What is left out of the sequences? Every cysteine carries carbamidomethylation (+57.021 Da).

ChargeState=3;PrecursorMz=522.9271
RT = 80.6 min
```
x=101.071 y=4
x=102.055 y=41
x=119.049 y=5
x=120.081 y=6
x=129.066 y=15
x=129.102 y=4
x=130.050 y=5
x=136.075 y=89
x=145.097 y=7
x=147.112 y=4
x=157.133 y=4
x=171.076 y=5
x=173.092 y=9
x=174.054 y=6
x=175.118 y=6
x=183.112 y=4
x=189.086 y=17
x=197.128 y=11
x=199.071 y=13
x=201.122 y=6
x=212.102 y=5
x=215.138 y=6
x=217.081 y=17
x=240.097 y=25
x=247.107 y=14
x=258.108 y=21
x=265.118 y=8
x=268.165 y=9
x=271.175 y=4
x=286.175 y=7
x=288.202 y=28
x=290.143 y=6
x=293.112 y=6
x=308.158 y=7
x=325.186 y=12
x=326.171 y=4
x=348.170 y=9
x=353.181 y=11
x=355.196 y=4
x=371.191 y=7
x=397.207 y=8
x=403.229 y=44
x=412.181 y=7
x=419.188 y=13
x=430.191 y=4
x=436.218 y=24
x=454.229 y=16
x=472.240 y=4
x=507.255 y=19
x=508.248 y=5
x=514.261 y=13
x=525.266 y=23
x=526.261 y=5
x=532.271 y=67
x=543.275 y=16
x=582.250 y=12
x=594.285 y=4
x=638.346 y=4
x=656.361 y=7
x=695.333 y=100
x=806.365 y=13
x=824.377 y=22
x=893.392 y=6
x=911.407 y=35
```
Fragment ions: y5 at 695.333, Y immonium at 136.075, y4 at 532.271, y3 at 403.229, a1 at 102.055, y7 at 911.407, y2 at 288.202, b2-H2O at 240.097, b5-H2O at 525.266, y6 at 824.377, b2 at 258.108, internal SE at 217.081, internal SE-CO at 189.086, b5 at 543.275, b4-H2O at 454.229, y6-H2O at 806.365, internal SE-H2O at 199.071, y4-H2O at 514.261, b3-H2O at 353.181, internal IT-H2O at 197.128, internal ITA-H2O at 268.165, internal TA at 173.092, y5 2+ at 348.170, internal EY-CO at 265.118, internal TA-CO at 145.097, b6 at 656.361, b3 at 371.191, internal ITA at 286.175, internal EY at 293.112, internal IT at 215.138, y7-H2O at 893.392, internal LS at 201.122, b4 at 472.240, y2-NH3 at 271.175, internal LS-H2O at 183.112, b6-H2O at 638.346, Q immonium at 101.071
First choice: EQITALSEYEDRL
Confidence: 99%
Elemental formula: C67H107N17O26
Calculated mass: 1565.7573 Da
Mass error: +1.4 ppm
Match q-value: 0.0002
Organism: Marchantia polymorpha
Order not fixed by the main ion series: E1-Q2, R12-L13

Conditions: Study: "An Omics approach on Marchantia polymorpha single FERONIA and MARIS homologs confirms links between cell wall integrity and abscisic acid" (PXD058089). The sample was sourced from Marchantia polymorpha. Sample conditions: run type: fraction series; material: thallus with rhizoids; pooled conditions: Tak-1, Tak-2, Mpfer-1, Mpmri-1; extract: strong cation exchange fractionation; fraction: SCX fraction 6. The digesting enzyme was trypsin. Fragmentation was carried out by HCD, with Q Exactive Plus as the instrument.